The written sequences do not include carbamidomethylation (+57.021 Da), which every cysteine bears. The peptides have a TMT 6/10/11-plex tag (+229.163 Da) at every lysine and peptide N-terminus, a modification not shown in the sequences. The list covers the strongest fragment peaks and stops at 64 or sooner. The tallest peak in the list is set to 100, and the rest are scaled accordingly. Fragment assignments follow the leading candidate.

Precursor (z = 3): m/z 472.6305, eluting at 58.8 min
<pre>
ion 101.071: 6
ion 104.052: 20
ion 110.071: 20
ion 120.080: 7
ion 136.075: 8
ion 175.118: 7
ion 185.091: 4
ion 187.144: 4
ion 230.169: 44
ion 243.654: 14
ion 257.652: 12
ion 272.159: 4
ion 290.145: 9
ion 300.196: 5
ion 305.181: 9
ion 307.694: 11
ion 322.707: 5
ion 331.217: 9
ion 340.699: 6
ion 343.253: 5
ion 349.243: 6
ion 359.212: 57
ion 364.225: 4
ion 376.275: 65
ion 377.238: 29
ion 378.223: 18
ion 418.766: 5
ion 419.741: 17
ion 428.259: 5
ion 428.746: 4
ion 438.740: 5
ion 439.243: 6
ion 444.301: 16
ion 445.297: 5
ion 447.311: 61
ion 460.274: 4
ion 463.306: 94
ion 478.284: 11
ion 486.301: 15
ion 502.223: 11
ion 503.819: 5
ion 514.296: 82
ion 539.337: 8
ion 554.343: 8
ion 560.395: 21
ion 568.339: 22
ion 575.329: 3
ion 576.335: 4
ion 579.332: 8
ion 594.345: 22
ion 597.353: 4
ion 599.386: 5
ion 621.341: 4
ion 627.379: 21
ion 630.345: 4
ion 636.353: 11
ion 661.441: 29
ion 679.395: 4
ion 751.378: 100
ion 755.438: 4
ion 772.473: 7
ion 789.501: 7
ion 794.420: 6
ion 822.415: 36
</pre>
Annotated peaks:
y1 376.275
y2 447.311
y3 560.395
y4 661.441
y5 789.501
b1 377.238
b2 514.296
b2 2+ 257.652
b3 627.379
b4 755.438
b4 2+ 378.223
b5 2+ 428.746
y5-NH3 772.473
b5-H2O 2+ 419.741
a1 349.243
a2 486.301
a3 599.386
imm. Q 101.071
imm. H 110.071
imm. F 120.080
intact tag 230.169
Peptide candidates:
  FHIQTIAK, 99%
Modified residues: only the fixed ones
Formula: C61[13C]8H112N14[15N]2O15
Intensity explained: 45%
Backbone bonds with an ion: 7 of 7
From protein: Acyl-coenzyme A oxidase (ACOX2, A0ABI7YSE2)
Taxon: Felis catus
Neutral mass: 1414.870 Da
Order taken from the database: none

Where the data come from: Organism: Felis catus. The sample: material: kidney cortex. The proteins were cleaved with trypsin. Mass spectrometer used: Orbitrap Fusion Lumos.